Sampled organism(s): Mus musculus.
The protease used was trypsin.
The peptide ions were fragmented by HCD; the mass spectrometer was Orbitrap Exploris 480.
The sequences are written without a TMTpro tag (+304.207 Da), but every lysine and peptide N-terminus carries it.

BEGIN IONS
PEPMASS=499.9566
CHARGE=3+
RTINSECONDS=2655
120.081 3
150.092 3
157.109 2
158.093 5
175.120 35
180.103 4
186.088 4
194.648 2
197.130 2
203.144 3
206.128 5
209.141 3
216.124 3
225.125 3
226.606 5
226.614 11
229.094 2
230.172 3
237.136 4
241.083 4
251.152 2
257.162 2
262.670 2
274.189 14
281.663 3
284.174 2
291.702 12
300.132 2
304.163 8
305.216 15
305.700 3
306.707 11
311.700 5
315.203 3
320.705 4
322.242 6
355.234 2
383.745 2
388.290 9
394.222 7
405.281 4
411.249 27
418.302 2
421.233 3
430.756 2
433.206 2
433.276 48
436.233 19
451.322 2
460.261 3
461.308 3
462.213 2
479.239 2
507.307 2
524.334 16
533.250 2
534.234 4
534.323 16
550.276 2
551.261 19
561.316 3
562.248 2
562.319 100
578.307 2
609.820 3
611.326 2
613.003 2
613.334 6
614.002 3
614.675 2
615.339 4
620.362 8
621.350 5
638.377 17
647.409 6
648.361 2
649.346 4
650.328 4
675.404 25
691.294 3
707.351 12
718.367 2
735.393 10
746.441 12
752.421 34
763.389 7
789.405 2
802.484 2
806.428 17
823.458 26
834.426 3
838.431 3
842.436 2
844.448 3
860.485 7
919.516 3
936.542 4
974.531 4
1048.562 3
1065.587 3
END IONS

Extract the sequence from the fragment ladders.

In neutral form, the 3+ precursor at m/z 499.9566 has a mass of 1496.848 Da.

y-ion ladder, read starting at the C-terminus, from H2O plus a proton (19.018):
y1 175.120: +156.102 = R
y2 274.189: +99.069 = V
y3 411.249: +137.060 = H
y4 524.334: +113.085 = L/I
y5 638.377: +114.043 = N
y6 752.421: +114.044 = N
y7 823.458: +71.037 = A
y8 936.542: +113.084 = L/I
y9 1065.587: +129.045 = E
From: last y ion; to: whole peptide (MH+); difference: 432.27 = Q with the terminal +304.21

b-ion series, N-terminus onward, starting at 1.007 (a proton):
b1 433.276: +432.269 = Q with the terminal +304.21
b2 562.319: +129.043 = E
b3 675.404: +113.085 = L/I
b4 746.441: +71.037 = A
b5 860.485: +114.044 = N
b6 974.531: +114.046 = N

Spectrum assigned to QELANNLHVR (calc. 1496.838 Da). The ladders do not distinguish L from I.

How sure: secure
Assigned peaks:
157.109: y1-H2O
158.093: y1-NH3
175.120: y1
186.088: internal AN
206.128: y3 2+
209.141: internal HV-CO
229.094: internal NN
237.136: internal HV
251.152: internal LH
257.162: y2-NH3
262.670: y4 2+
274.189: y2
300.132: internal ANN
305.216: whole tag
394.222: y3-NH3
405.281: a1
411.249: y3
433.276: b1
460.261: y8-NH3 2+
479.239: internal NNLH
507.307: y4-NH3
524.334: y4
534.323: a2
562.319: b2
621.350: y5-NH3
638.377: y5
647.409: a3
675.404: b3
735.393: y6-NH3
746.441: b4
752.421: y6
806.428: y7-NH3
823.458: y7
860.485: b5
919.516: y8-NH3
936.542: y8
974.531: b6
1048.562: y9-NH3
1065.587: y9